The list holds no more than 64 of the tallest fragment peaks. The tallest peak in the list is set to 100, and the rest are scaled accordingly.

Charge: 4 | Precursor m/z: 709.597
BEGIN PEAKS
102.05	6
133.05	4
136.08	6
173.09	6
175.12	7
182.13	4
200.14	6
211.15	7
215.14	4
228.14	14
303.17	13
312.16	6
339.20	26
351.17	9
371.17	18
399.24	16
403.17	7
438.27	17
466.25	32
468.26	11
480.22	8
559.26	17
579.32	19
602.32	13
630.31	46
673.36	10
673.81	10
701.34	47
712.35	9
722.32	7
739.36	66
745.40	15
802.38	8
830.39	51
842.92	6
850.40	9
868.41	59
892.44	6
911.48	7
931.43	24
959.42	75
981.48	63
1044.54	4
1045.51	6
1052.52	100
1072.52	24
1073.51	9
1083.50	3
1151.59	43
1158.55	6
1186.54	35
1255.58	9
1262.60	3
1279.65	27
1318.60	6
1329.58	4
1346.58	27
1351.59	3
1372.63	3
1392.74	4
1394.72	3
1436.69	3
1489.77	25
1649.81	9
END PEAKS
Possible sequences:
1. RLEC[Carbamidomethyl]AAEELNC[Carbamidomethyl]PLQVALEC[Carbamidomethyl]LYQR: 99%
Modifications: carbamidomethylation on C4, carbamidomethylation on C11 and carbamidomethylation on C19
Matched intensity: 85%
Cleavages seen: 20 of 22
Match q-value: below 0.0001
Order taken from the database: R1-E3
Annotated peaks: 175.12: y1+ +R, 303.17: y2+ +Q, 466.25: y3+ +Y, 579.32: y4+ +L, 739.36: y5+ +C[Carbamidomethyl], 868.41: y6+ +E, 981.48: y7+ +L, 1052.52: y8+ +A, 1151.59: y9+ +V, 1279.65: y10+ +Q, 1392.74: y11+ +L, 1489.77: y12+ +P, 745.40: y12++, 1649.81: y13+ +C[Carbamidomethyl], 399.24: b3+ +RLE, 559.26: b4+ +C[Carbamidomethyl], 630.31: b5+ +A, 701.34: b6+ +A, 351.17: b6++, 830.39: b7+ +E, 959.42: b8+ +E, 480.22: b8++, 1072.52: b9+ +L, 1186.54: b10+ +N, 1346.58: b11+ +C[Carbamidomethyl], 673.81: b11++, 722.32: b12++ +P, 892.44: b15++ +LQV, 850.40: y6-H2O+, 1262.60: y10-NH3+, 1329.58: b11-NH3+, 931.43: a8+, 1158.55: a10+, 211.15: internal-PL, 228.14: internal-LN, 339.20: internal-PLQ, 371.17: internal-C[Carbamidomethyl]PL, 102.05: immonium E

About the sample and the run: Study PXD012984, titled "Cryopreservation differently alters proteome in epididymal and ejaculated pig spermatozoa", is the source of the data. The sample was prepared from Sus scrofa domesticus. Proteins were subjected to digestion with trypsin. These spectra were measured on TripleTOF 5600.